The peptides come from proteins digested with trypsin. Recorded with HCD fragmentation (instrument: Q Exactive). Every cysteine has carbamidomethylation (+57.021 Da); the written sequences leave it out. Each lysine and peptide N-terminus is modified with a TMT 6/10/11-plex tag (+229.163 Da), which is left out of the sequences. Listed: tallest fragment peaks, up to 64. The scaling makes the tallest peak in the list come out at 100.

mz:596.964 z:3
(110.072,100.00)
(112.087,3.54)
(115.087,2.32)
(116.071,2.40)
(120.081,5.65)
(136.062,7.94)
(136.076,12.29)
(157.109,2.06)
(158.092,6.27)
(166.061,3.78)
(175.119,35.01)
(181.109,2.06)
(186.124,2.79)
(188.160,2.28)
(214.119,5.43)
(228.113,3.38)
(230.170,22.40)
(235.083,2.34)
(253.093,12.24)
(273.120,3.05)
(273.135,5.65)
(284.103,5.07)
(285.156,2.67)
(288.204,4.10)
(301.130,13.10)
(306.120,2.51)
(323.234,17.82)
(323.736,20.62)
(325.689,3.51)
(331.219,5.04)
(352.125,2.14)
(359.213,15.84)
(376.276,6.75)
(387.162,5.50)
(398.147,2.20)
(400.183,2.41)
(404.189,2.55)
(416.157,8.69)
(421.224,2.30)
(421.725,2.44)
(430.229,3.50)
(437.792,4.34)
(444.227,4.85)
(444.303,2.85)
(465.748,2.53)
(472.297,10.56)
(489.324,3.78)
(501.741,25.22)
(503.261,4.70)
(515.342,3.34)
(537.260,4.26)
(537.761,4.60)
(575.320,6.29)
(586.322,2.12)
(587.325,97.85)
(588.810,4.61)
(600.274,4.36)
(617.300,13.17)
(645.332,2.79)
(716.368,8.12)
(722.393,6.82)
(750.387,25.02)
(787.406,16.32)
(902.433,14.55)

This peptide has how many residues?
Its length is 13 residues.

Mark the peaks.
175.119 y1 +R
404.189 y3 +ND
503.261 y4 +V
617.300 y5 +N
716.368 y6 +V
787.406 y7 +A
902.433 y8 +D
359.213 b1 +E
472.297 b2 +L
587.325 b3 +D
750.387 b4 +Y
444.227 b5^2 +H
501.741 b6^2 +D
537.260 b7^2 +A
157.109 y1-H2O
158.092 y1-NH3
273.120 y2-NH3
387.162 y3-NH3
600.274 y5-NH3
331.219 a1
444.303 a2
722.393 a4
186.124 int. VN-CO
214.119 int. VN
253.093 int. HD
273.135 int. YH-CO
285.156 int. AVN
301.130 int. YH
400.183 int. DAVN
416.157 int. DYH
110.072 imm H
112.087 imm R-NH3
136.076 imm Y
230.170 whole tag
537.761 b7^2 13C

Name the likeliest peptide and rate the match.
ELDYHDAVNVNDR (confidence 99%)